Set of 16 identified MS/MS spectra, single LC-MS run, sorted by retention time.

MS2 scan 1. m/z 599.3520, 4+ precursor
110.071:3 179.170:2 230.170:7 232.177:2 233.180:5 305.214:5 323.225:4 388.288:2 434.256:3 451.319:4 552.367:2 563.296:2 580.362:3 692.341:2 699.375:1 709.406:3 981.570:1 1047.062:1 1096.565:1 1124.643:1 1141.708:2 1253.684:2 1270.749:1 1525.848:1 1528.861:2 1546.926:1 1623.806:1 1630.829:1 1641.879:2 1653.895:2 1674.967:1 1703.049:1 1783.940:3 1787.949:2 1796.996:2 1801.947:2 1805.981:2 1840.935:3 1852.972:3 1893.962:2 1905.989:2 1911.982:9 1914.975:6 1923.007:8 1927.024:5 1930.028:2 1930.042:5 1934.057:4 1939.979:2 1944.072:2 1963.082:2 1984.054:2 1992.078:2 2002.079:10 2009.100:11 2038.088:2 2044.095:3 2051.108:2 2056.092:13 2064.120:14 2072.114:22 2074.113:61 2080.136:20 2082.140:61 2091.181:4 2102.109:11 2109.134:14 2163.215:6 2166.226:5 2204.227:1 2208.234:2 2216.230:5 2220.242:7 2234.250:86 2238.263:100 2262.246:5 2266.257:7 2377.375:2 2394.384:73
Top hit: (+304.21)-EEEK(+304.21)EK(+304.21)EEK(+304.21)
Confidence: 0.90
Modified residues: a TMTpro tag on the N-terminus, a TMTpro tag on K4, a TMTpro tag on K6 and a TMTpro tag on K9
Intensity explained: 15%
Bond coverage: 8 of 8
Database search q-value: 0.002
Fragment assignments:
305.214 → tag ion
434.256 → b1
451.319 → y1
563.296 → b2
580.362 → y2
692.341 → b3
709.406 → y3
1124.643 → b4
1141.708 → y4
1253.684 → b5
1270.749 → y5
1703.049 → y6
1944.072 → b8
2394.384 → precursor

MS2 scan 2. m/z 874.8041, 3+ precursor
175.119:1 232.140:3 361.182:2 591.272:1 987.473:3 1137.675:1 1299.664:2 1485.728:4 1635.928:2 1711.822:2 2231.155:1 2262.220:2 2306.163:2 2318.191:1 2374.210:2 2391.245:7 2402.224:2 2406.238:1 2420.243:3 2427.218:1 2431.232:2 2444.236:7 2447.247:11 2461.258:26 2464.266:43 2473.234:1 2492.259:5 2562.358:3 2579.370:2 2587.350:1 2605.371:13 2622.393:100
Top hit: (+304.21)-SSK(+304.21)PEGEVGRPLGETEEGR
Confidence: 0.90
Modified residues: a TMTpro tag on the N-terminus and a TMTpro tag on K3
Intensity explained: 51%
Bond coverage: 9 of 18
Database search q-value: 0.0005
Fragment assignments:
175.119 → y1
232.140 → y2
361.182 → y3
591.272 → y5
987.473 → y9
1137.675 → b5
1299.664 → y12
1485.728 → y14
1635.928 → b10
1711.822 → y16
2231.155 → y18
2262.220 → b16
2391.245 → b17
2622.393 → precursor

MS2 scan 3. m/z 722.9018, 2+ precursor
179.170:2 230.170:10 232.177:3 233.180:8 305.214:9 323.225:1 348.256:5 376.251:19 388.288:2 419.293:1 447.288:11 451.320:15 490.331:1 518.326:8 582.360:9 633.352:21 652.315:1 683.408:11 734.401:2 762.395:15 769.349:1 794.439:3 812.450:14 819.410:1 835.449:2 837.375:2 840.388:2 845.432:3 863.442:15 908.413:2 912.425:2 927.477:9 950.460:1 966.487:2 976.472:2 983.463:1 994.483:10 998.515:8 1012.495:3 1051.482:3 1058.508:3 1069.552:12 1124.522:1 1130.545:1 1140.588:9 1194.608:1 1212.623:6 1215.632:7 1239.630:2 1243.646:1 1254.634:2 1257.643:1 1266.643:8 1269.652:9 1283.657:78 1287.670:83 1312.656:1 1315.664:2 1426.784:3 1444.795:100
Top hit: (+304.21)-AAADETMK(+304.21)
Confidence: 0.99
Modified residues: a TMTpro tag on the N-terminus and a TMTpro tag on K8
Intensity explained: 54%
Bond coverage: 7 of 7
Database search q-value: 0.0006
Fragment assignments:
305.214 → tag ion
348.256 → a1
376.251 → b1
419.293 → a2
447.288 → b2
451.320 → y1
490.331 → a3
518.326 → b3
582.360 → y2
633.352 → b4
683.408 → y3
734.401 → a5
762.395 → b5
794.439 → y4-H2O
812.450 → y4
835.449 → a6
845.432 → b6-H2O
863.442 → b6
927.477 → y5
966.487 → a7
976.472 → b7-H2O
994.483 → b7
998.515 → y6
1069.552 → y7
1444.795 → precursor

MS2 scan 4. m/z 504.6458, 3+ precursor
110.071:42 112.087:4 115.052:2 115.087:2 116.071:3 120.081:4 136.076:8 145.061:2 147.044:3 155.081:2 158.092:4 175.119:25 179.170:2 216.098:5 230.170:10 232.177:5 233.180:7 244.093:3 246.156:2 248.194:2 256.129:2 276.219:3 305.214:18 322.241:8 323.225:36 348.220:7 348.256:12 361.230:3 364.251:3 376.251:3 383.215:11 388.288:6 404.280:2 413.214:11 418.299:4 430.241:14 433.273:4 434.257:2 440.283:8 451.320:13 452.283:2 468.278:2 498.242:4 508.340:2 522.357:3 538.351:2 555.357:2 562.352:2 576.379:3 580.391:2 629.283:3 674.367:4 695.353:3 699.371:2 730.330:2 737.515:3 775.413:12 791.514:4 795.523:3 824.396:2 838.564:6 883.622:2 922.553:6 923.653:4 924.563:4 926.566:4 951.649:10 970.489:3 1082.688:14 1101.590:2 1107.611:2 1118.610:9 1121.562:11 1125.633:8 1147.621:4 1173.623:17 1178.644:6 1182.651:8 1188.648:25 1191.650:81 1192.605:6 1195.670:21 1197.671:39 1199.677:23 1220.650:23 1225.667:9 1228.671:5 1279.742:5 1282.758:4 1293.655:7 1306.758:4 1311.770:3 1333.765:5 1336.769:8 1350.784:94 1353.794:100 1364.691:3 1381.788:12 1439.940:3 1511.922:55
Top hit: (+304.21)-K(+304.21)TIMPGTR
Confidence: 0.90
Modified residues: a TMTpro tag on the N-terminus and a TMTpro tag on K1
Intensity explained: 18%
Bond coverage: 5 of 7
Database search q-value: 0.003
Fragment assignments:
112.087 → immonium R-NH3
158.092 → y1-NH3
175.119 → y1
305.214 → tag ion
413.214 → y4-NH3
430.241 → y4
674.367 → y6
737.515 → b1
775.413 → y7
838.564 → b2
923.653 → a3
951.649 → b3
1082.688 → b4
1511.922 → precursor

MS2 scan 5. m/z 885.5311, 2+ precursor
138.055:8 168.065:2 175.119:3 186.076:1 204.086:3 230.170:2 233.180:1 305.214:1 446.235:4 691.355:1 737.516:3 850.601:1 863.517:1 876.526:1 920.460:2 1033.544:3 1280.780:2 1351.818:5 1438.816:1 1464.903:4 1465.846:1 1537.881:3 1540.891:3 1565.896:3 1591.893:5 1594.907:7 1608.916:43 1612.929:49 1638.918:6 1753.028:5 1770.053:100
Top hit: (+304.21)-K(+304.21)ITQSNAIMR
Confidence: 0.90
Modified residues: a TMTpro tag on the N-terminus and a TMTpro tag on K1
Intensity explained: 46%
Bond coverage: 7 of 9
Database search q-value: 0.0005
Fragment assignments:
175.119 → y1
305.214 → tag ion
691.355 → y6
737.516 → b1
850.601 → b2
876.526 → precursor-H2O^2
920.460 → y8
1033.544 → y9
1280.780 → b6
1351.818 → b7
1464.903 → b8
1770.053 → precursor

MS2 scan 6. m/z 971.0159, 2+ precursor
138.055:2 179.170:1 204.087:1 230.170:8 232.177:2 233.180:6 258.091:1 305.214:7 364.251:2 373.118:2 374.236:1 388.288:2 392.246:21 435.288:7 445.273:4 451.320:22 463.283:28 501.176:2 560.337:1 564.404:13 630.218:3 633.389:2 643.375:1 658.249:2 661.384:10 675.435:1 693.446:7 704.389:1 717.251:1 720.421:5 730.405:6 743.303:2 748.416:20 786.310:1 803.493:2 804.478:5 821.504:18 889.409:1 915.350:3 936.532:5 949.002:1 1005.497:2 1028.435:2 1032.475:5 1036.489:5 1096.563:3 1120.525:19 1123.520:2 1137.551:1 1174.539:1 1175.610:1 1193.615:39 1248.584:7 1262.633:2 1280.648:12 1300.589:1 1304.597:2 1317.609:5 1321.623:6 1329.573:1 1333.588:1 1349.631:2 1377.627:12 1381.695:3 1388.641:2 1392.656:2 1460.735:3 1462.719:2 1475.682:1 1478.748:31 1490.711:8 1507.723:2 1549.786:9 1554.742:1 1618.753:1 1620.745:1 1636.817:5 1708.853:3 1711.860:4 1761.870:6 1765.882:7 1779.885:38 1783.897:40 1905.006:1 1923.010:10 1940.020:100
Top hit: (+304.21)-SAPTSPC(+57.02)DQELK(+304.21)
Confidence: 0.99
Modified residues: a TMTpro tag on the N-terminus, carbamidomethylation on C7 and a TMTpro tag on K12
Intensity explained: 55%
Bond coverage: 11 of 11
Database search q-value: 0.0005
Fragment assignments:
258.091 → internal-PC(+57.02)
305.214 → tag ion
364.251 → a1
373.118 → internal-PC(+57.02)D
392.246 → b1
435.288 → a2
445.273 → b2-H2O
451.320 → y1
463.283 → b2
501.176 → internal-PC(+57.02)DQ
560.337 → b3
564.404 → y2
630.218 → internal-PC(+57.02)DQE
633.389 → a4
643.375 → b4-H2O
658.249 → internal-PTSPC(+57.02)D
661.384 → b4
675.435 → y3-H2O
693.446 → y3
720.421 → a5
730.405 → b5-H2O
743.303 → internal-PC(+57.02)DQEL
748.416 → b5
803.493 → y4-H2O
804.478 → y4-NH3
821.504 → y4
936.532 → y5
1005.497 → b7
1096.563 → y6
1120.525 → b8
1175.610 → y7-H2O
1193.615 → y7
1248.584 → b9
1262.633 → y8-H2O
1280.648 → y8
1349.631 → a10
1377.627 → b10
1381.695 → y9
1460.735 → y10-H2O
1462.719 → a11
1478.748 → y10
1490.711 → b11
1549.786 → y11

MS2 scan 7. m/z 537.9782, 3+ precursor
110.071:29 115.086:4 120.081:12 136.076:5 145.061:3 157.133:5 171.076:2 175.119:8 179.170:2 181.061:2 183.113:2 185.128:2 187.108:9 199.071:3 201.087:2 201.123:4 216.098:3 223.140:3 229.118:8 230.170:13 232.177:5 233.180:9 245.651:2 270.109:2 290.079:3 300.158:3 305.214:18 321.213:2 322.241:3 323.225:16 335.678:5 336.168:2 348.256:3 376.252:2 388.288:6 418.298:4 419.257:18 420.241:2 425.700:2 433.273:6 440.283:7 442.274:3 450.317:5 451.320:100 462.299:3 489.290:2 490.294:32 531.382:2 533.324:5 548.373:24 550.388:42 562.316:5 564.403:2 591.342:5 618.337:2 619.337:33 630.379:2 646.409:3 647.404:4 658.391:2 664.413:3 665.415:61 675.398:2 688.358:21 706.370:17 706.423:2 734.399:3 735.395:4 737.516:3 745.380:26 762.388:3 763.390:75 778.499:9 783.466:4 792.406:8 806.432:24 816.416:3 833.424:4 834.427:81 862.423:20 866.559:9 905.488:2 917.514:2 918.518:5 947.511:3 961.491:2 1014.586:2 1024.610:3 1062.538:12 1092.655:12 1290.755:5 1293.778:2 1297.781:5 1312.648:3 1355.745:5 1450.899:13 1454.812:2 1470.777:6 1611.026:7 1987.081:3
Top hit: (+304.21)-NAESGAIDVK(+304.21)
Confidence: 0.99
Modified residues: a TMTpro tag on the N-terminus and a TMTpro tag on K10
Intensity explained: 62%
Bond coverage: 9 of 9
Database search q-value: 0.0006
Fragment assignments:
145.061 → internal-SG
157.133 → internal-AI-CO
185.128 → internal-AI
201.087 → internal-AE
201.123 → internal-ID-CO
216.098 → internal-SGA
229.118 → internal-ID
305.214 → tag ion
419.257 → b1
451.320 → y1
462.299 → a2
490.294 → b2
550.388 → y2
591.342 → a3
619.337 → b3
647.404 → y3-H2O
665.415 → y3
688.358 → b4-H2O
706.370 → b4
735.395 → a5
745.380 → b5-H2O
763.390 → b5
778.499 → y4
806.432 → a6
816.416 → b6-H2O
834.427 → b6
947.511 → b7
1062.538 → b8

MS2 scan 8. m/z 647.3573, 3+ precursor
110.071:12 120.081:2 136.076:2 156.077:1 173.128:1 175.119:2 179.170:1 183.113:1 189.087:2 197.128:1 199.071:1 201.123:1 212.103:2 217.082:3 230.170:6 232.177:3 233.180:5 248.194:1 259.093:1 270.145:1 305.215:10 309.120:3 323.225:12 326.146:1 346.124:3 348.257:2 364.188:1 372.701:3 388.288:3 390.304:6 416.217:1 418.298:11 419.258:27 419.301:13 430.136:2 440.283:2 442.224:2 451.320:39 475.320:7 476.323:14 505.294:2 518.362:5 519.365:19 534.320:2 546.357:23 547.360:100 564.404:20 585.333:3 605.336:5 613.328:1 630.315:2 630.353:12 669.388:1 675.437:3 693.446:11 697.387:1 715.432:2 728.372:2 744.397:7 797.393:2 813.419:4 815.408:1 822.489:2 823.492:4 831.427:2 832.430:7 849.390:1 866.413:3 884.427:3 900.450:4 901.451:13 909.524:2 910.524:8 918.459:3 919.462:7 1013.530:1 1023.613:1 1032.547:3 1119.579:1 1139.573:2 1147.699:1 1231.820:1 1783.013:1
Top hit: (+304.21)-NPNNSSLSEEIK(+304.21)
Confidence: 0.99
Modified residues: a TMTpro tag on the N-terminus and a TMTpro tag on K12
Intensity explained: 29%
Bond coverage: 10 of 11
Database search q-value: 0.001
Fragment assignments:
305.215 → tag ion
326.146 → internal-PNN
346.124 → internal-SEE
419.258 → b1
451.320 → y1
564.404 → y2
613.328 → b3-NH3
630.353 → b3
675.437 → y3-H2O
693.446 → y3
744.397 → b4
813.419 → b5-H2O
822.489 → y4
831.427 → b5
900.450 → b6-H2O
909.524 → y5
918.459 → b6
1013.530 → b7-H2O

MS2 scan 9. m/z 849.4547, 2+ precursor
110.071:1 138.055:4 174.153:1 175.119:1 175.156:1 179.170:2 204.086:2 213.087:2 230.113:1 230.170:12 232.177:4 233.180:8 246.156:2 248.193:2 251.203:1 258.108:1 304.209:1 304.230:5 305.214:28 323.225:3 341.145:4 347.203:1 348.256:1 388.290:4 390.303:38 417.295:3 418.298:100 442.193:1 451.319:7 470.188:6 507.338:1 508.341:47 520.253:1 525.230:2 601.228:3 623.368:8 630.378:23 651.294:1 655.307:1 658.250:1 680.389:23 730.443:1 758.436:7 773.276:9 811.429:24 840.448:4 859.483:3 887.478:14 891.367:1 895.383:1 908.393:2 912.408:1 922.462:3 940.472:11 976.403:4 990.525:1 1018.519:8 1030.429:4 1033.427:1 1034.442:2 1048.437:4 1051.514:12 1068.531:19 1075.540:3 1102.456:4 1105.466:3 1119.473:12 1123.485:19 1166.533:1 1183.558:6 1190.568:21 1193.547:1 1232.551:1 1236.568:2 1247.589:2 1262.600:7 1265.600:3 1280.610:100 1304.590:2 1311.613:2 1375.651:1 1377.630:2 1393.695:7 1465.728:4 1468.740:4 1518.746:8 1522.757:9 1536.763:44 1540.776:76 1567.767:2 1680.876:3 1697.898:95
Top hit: (+304.21)-LPDQEMGDGK(+304.21)
Confidence: 0.99
Modified residues: a TMTpro tag on the N-terminus and a TMTpro tag on K10
Intensity explained: 66%
Bond coverage: 9 of 9
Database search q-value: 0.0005
Fragment assignments:
213.087 → internal-PD
230.113 → internal-QE-CO
258.108 → internal-QE
305.214 → tag ion
341.145 → internal-PDQ
390.303 → a1
418.298 → b1
451.319 → y1
470.188 → internal-PDQE
508.341 → y2
601.228 → internal-PDQEM
623.368 → y3
630.378 → b3
658.250 → internal-PDQEMG
680.389 → y4
730.443 → a4
758.436 → b4
811.429 → y5
840.448 → precursor-H2O^2
859.483 → a5
887.478 → b5
922.462 → y6-H2O
940.472 → y6
990.525 → a6
1018.519 → b6
1068.531 → y7
1075.540 → b7
1166.533 → y8-NH3
1183.558 → y8
1190.568 → b8
1247.589 → b9
1262.600 → y9-H2O
1280.610 → y9
1697.898 → precursor

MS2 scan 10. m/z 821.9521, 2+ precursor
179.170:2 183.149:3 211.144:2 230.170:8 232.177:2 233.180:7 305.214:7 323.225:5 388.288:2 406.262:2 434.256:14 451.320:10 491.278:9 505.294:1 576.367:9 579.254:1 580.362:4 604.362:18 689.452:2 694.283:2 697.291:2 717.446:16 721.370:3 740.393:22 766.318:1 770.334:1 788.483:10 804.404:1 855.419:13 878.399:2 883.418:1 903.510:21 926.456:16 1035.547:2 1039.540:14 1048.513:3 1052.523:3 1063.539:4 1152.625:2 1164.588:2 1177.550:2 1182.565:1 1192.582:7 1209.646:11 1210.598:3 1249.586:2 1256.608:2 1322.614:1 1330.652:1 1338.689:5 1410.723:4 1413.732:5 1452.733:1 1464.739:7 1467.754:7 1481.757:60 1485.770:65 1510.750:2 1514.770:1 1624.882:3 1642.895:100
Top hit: (+304.21)-EGILADC(+57.02)EK(+304.21)
Confidence: 0.99
Modified residues: a TMTpro tag on the N-terminus, carbamidomethylation on C7 and a TMTpro tag on K9
Intensity explained: 58%
Bond coverage: 8 of 8
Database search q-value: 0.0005
Fragment assignments:
305.214 → tag ion
406.262 → a1
434.256 → b1
451.320 → y1
491.278 → b2
576.367 → a3
580.362 → y2
604.362 → b3
689.452 → a4
717.446 → b4
740.393 → y3
788.483 → b5
855.419 → y4
903.510 → b6
926.456 → y5
1035.547 → a7
1039.540 → y6
1063.539 → b7
1152.625 → y7
1164.588 → a8
1192.582 → b8
1209.646 → y8
1642.895 → precursor

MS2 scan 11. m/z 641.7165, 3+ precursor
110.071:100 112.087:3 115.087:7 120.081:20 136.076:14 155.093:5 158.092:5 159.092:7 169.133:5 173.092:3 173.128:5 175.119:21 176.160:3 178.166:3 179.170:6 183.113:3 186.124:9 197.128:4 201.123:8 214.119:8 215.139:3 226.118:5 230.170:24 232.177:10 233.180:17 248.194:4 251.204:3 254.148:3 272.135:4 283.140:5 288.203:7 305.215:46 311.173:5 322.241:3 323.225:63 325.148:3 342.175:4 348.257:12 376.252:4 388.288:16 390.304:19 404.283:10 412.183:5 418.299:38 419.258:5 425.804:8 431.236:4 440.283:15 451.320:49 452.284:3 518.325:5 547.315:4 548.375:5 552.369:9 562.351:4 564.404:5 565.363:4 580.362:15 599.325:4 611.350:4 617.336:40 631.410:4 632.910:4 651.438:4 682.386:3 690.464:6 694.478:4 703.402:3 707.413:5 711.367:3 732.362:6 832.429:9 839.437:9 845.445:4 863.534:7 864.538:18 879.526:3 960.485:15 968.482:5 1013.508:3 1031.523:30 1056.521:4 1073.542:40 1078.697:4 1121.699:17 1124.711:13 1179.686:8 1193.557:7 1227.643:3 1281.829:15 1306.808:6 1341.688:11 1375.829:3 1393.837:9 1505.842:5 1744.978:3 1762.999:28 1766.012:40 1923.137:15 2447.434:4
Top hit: (+304.21)-LK(+304.21)PMLDSVAANR
Confidence: 0.99
Modified residues: a TMTpro tag on the N-terminus and a TMTpro tag on K2
Intensity explained: 26%
Bond coverage: 8 of 11
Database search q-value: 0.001
Fragment assignments:
112.087 → immonium R-NH3
158.092 → y1-NH3
175.119 → y1
272.135 → y2-NH3
305.215 → tag ion
390.304 → a1
418.299 → b1
425.804 → b2^2
431.236 → y4
599.325 → y6-H2O
617.336 → y6
732.362 → y7
845.445 → y8
1056.521 → y10-NH3
1073.542 → y10
1078.697 → b4
1306.808 → b6
1375.829 → b7-H2O
1393.837 → b7
1505.842 → y11
1923.137 → precursor

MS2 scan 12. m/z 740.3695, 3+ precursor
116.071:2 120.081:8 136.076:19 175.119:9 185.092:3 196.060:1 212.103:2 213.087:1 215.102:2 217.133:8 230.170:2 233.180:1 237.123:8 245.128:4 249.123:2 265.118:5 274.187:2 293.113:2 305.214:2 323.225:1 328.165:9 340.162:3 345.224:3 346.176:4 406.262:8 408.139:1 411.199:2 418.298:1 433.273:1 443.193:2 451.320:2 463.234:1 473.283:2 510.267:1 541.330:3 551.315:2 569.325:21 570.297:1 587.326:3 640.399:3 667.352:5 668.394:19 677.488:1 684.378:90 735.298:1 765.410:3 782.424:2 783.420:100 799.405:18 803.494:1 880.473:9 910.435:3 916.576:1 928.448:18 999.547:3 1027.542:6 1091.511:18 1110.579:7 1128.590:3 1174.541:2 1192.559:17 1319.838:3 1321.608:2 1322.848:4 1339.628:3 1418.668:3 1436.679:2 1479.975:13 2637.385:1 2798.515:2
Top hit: (+304.21)-TYVDPFTYEDPNQAVR
Confidence: 0.99
Modified residues: a TMTpro tag on the N-terminus
Intensity explained: 91%
Bond coverage: 15 of 15
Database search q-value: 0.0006
Fragment assignments:
120.081 → immonium F
136.076 → immonium Y
175.119 → y1
185.092 → internal-DP-CO
212.103 → internal-PN
213.087 → internal-DP
215.102 → internal-VD
217.133 → internal-PF-CO
237.123 → internal-TY-CO
245.128 → internal-PF
249.123 → internal-FT
265.118 → internal-TY
274.187 → y2
293.113 → internal-YE
305.214 → tag ion
328.165 → internal-PFT-H2O
340.162 → internal-PNQ
345.224 → y3
346.176 → internal-PFT
406.262 → b1
408.139 → internal-YED
411.199 → internal-PNQA
473.283 → y4
510.267 → internal-PNQAV
541.330 → a2
551.315 → b2-H2O
569.325 → b2
570.297 → y5-NH3
587.326 → y5
640.399 → a3
667.352 → y6-NH3
668.394 → b3
684.378 → y6
765.410 → b4-H2O
783.420 → b4
799.405 → y7
880.473 → b5
910.435 → y8-H2O
928.448 → y8
999.547 → a6
1027.542 → b6
1091.511 → y9
1110.579 → b7-H2O
1128.590 → b7
1174.541 → y10-H2O
1192.559 → y10
1321.608 → y11-H2O
1339.628 → y11
1418.668 → y12-H2O
1436.679 → y12

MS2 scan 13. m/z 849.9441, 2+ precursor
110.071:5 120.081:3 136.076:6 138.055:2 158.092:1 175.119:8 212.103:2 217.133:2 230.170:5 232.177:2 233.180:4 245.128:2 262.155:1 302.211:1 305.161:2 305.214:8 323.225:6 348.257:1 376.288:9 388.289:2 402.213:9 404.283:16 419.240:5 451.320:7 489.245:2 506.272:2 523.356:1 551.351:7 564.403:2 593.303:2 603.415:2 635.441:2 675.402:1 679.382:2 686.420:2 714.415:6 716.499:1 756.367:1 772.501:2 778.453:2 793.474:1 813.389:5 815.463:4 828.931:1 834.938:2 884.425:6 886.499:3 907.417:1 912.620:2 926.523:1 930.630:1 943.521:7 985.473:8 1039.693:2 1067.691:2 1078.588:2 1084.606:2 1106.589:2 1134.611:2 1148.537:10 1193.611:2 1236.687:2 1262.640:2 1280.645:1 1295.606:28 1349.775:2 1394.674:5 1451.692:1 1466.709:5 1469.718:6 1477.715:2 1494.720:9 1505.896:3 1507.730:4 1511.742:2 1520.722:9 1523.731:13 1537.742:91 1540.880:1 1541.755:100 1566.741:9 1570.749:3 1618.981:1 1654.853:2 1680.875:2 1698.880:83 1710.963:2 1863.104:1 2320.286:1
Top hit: (+304.21)-VFYTAGYSSPFR
Confidence: 0.99
Modified residues: a TMTpro tag on the N-terminus
Intensity explained: 42%
Bond coverage: 10 of 11
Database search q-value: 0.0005
Fragment assignments:
120.081 → immonium F
136.076 → immonium Y
158.092 → y1-NH3
175.119 → y1
305.161 → y2-NH3
305.214 → tag ion
376.288 → a1
402.213 → y3-NH3
404.283 → b1
419.240 → y3
489.245 → y4-NH3
506.272 → y4
523.356 → a2
551.351 → b2
593.303 → y5
686.420 → a3
714.415 → b3
756.367 → y6
813.389 → y7
815.463 → b4
884.425 → y8
886.499 → b5
943.521 → b6
985.473 → y9
1078.588 → a7
1106.589 → b7
1148.537 → y10
1193.611 → b8
1262.640 → b9-H2O
1280.645 → b9
1295.606 → y11
1698.880 → precursor

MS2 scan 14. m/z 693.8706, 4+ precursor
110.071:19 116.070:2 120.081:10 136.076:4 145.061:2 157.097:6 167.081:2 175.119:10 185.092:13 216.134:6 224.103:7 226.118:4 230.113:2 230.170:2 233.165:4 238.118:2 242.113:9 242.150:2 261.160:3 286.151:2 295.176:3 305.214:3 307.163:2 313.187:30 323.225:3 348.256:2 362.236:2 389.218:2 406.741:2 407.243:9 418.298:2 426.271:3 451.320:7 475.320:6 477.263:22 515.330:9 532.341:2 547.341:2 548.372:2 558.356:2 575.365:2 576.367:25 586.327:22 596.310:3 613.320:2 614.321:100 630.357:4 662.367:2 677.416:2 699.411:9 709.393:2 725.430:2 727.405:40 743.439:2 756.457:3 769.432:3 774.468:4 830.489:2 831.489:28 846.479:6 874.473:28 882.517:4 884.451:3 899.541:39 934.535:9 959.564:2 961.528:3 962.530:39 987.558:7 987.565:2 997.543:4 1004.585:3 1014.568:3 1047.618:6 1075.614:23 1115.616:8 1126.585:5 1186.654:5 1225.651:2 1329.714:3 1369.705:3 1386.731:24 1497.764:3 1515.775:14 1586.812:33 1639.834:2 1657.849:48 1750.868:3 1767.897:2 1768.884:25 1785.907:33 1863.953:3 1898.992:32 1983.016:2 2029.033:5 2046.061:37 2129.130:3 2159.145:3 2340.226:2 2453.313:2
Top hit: (+304.21)-GDHIFLQAAEGSVEDIRDIVQR
Confidence: 0.99
Modified residues: a TMTpro tag on the N-terminus
Intensity explained: 71%
Bond coverage: 16 of 21
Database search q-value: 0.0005
Fragment assignments:
110.071 → immonium H
120.081 → immonium F
145.061 → internal-GS
175.119 → y1
233.165 → internal-IF-CO
242.150 → internal-LQ
261.160 → internal-IF
286.151 → y2-NH3
305.214 → tag ion
313.187 → internal-LQA
362.236 → b1
389.218 → internal-FLQ
477.263 → b2
515.330 → y4
586.327 → a3
596.310 → b3-H2O
614.321 → b3
630.357 → y5
699.411 → a4
709.393 → b4-H2O
727.405 → b4
769.432 → y6-NH3
846.479 → a5
874.473 → b5
882.517 → y7-NH3
884.451 → y16-H2O^2
899.541 → y7
959.564 → a6
987.558 → b6
997.543 → y8-NH3
1014.568 → y8
1115.616 → b7
1126.585 → y9-NH3
1186.654 → b8
1225.651 → y10-NH3
1329.714 → y11
1369.705 → b10-NH3
1386.731 → b10
1497.764 → y13-H2O
1515.775 → y13
1586.812 → y14
1639.834 → y15-H2O
1657.849 → y15
1767.897 → y16-H2O
1768.884 → y16-NH3
1785.907 → y16
1898.992 → y17
2029.033 → y18-NH3
2046.061 → y18
2159.145 → y19

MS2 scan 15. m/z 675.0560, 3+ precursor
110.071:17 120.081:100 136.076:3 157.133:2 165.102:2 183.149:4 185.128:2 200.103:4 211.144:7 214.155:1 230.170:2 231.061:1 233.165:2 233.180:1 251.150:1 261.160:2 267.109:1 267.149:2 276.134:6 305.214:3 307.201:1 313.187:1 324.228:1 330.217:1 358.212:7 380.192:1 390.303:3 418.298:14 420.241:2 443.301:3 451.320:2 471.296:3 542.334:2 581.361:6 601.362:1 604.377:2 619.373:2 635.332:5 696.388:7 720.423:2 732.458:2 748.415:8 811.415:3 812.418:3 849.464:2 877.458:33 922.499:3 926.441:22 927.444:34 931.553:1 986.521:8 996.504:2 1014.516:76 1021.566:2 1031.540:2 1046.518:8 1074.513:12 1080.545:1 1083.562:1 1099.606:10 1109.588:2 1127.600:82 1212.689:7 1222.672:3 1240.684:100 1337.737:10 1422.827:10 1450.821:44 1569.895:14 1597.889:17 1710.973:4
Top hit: (+304.21)-VQSLQAAVGTFESILR
Confidence: 0.90
Modified residues: a TMTpro tag on the N-terminus
Intensity explained: 16%
Bond coverage: 5 of 15
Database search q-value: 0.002
Fragment assignments:
120.081 → immonium F
305.214 → tag ion
471.296 → y4-NH3
601.362 → b3-H2O
619.373 → b3
732.458 → b4
922.499 → y8
931.553 → b6
1021.566 → y9

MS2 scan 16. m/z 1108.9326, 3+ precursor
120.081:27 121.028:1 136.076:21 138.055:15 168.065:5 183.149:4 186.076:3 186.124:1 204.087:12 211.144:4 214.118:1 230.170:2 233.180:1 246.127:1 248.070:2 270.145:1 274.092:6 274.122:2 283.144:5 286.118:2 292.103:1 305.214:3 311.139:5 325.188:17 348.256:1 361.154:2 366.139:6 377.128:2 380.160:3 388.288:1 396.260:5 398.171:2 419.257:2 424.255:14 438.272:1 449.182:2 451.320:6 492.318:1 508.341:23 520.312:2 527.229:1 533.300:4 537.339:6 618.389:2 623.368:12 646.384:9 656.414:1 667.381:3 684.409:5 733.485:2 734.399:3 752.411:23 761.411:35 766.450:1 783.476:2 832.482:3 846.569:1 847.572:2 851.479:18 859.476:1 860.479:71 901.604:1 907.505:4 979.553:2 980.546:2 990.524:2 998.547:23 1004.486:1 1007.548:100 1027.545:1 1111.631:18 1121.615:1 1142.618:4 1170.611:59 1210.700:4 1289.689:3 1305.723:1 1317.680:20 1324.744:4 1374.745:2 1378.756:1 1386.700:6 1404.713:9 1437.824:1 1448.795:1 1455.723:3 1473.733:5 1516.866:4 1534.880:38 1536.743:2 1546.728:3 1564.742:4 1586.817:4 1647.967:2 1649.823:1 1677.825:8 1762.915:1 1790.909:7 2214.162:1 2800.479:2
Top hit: (+304.21)-NNIDVFYFSC(+57.02)LIPLNVLFVEDGK(+304.21)
Confidence: 0.99
Modified residues: a TMTpro tag on the N-terminus, carbamidomethylation on C10 and a TMTpro tag on K23
Intensity explained: 85%
Bond coverage: 22 of 22
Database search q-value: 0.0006
Fragment assignments:
120.081 → immonium F
136.076 → immonium Y
183.149 → internal-IP-CO
186.124 → internal-NV-CO
211.144 → internal-IP
214.118 → internal-NV
246.127 → internal-C(+57.02)L-CO
248.070 → internal-SC(+57.02)
274.122 → internal-C(+57.02)L
283.144 → internal-FY-CO
305.214 → tag ion
311.139 → internal-FY
325.188 → internal-PLN
361.154 → internal-SC(+57.02)L
380.160 → internal-YFS-H2O
398.171 → internal-YFS
419.257 → b1
424.255 → internal-PLNV
438.272 → internal-IPLN
451.320 → y1
508.341 → y2
533.300 → b2
537.339 → internal-PLNVL
618.389 → a3
623.368 → y3
646.384 → b3
684.409 → internal-PLNVLF
734.399 → y4-H2O
752.411 → y4
761.411 → b4
832.482 → a5
851.479 → y5
860.479 → b5
979.553 → a6
990.524 → b6-NH3
998.547 → y6
1007.548 → b6
1111.631 → y7
1142.618 → a7
1170.611 → b7
1210.700 → y8
1289.689 → a8
1317.680 → b8
1324.744 → y9
1386.700 → b9-H2O
1404.713 → b9
1437.824 → y10
1516.866 → y11-H2O
1534.880 → y11
1536.743 → a10
1546.728 → b10-H2O
1564.742 → b10
1647.967 → y12
1649.823 → a11
1677.825 → b11
1762.915 → a12
1790.909 → b12
2214.162 → b16

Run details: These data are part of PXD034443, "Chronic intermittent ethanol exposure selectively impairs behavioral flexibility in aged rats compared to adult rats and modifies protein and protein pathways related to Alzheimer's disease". Species: Rattus norvegicus. The sample: material: hippocampus; time: aged (70 weeks old at start); tmt mix: ethanol gavage and water gavage rats; fraction: 19. Protease for the digest: trypsin. The instrument was Q Exactive HF.